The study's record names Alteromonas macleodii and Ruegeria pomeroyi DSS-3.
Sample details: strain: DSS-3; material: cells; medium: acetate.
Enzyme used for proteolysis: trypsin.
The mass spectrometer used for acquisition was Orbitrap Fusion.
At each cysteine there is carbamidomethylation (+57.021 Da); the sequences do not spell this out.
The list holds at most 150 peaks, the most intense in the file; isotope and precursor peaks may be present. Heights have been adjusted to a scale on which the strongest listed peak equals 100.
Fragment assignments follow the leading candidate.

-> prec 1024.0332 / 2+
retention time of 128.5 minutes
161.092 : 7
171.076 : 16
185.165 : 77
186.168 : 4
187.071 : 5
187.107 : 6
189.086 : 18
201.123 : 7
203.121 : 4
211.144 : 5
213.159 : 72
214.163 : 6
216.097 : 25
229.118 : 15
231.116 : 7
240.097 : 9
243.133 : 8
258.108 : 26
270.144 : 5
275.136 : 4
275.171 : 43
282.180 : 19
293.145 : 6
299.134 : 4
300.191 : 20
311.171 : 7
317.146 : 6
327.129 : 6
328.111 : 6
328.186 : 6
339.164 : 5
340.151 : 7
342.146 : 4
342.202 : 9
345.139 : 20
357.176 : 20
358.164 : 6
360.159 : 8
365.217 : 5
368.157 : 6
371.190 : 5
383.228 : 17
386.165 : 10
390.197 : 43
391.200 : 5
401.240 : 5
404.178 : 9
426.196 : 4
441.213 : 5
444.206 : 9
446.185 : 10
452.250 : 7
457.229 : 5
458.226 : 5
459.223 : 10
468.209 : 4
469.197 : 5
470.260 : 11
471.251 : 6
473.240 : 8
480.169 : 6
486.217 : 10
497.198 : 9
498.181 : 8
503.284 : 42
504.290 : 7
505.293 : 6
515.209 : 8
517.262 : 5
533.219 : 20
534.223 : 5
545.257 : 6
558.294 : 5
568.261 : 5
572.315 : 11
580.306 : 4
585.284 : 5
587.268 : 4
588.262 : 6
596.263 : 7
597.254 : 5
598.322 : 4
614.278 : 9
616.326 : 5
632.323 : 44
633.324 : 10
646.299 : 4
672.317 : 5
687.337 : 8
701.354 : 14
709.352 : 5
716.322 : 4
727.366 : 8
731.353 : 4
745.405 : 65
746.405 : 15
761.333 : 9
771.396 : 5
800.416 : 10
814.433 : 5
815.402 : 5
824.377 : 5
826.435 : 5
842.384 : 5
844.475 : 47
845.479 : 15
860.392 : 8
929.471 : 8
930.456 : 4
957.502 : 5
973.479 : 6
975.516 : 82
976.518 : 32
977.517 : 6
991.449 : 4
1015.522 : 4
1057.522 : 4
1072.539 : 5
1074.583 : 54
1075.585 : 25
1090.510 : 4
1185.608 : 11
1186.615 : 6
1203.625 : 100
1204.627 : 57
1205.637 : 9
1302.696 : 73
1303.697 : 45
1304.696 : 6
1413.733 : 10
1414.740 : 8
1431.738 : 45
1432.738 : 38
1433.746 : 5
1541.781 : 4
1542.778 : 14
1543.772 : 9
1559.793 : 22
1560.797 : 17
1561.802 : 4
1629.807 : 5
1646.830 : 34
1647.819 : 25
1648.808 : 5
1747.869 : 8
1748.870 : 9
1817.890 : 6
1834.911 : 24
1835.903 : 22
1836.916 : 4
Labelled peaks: 275.171 y3, 390.197 y4, 503.284 y5, 632.323 y6, 745.405 y7, 844.475 y8, 975.516 y9, 1074.583 y10, 1203.625 y11, 1302.696 y12, 1431.738 y13, 1559.793 y14, 1646.830 y15, 1747.869 y16, 1834.911 y17, 213.159 b2, 300.191 b3, 401.240 b4, 616.326 b6, 973.479 b9, 1072.539 b10, 201.123 y2-NH3, 957.502 y9-H2O, 1185.608 y11-H2O, 1413.733 y13-H2O, 1541.781 y14-H2O, 1542.778 y14-NH3, 771.396 y14-H2O++, 1629.807 y15-NH3, 815.402 y15-NH3++, 1817.890 y17-NH3, 282.180 b3-H2O, 383.228 b4-H2O, 470.260 b5-H2O, 598.322 b6-H2O, 727.366 b7-H2O, 826.435 b8-H2O, 185.165 a2, 1015.522 precursor-NH3++, 161.092 internal ST-CO, 171.076 internal ST-H2O, 187.107 internal VS, 189.086 internal ST, 203.121 internal VM-CO, 216.097 internal SQ, 229.118 internal EV, 231.116 internal VM, 240.097 internal QE-H2O, 243.133 internal LE, 258.108 internal QE, 299.134 internal TSQ-H2O, 317.146 internal TSQ, 327.129 internal SQE-H2O, 328.186 internal VEV, 339.164 internal QEV-H2O, 342.146 internal EVM-H2O, 342.202 internal VLE, 345.139 internal SQE, 357.176 internal QEV, 360.159 internal EVM, 404.178 internal STSQ, 444.206 internal SQEV, 446.185 internal TSQE, 457.229 internal EVEV, 459.223 internal VEVM, 473.240 internal MVLE, 486.217 internal QEVE, 186.168 a2 13C, 214.163 b2 13C, 391.200 y4 13C, 504.290 y5 13C, 633.324 y6 13C, 746.405 y7 13C, 845.479 y8 13C, 976.518 y9 13C, 977.517 y9 13C2, 1075.585 y10 13C, 1186.615 y11-H2O 13C, 1204.627 y11 13C, 1205.637 y11 13C2, 1303.697 y12 13C, 1304.696 y12 13C2, 1414.740 y13-H2O 13C, 1432.738 y13 13C, 1433.746 y13 13C2, 1543.772 y14-NH3 13C, 1560.797 y14 13C, 1561.802 y14 13C2, 1647.819 y15 13C, 1748.870 y16 13C, 1835.903 y17 13C, 1836.916 y17 13C2
Call: IVSTSQEVEVMVLEIDGAK - 99%
Mods: none; Monoisotopic mass: 2046.0555 Da; Bond coverage: 15 of 18; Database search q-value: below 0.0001; Protein's organism: Ruegeria pomeroyi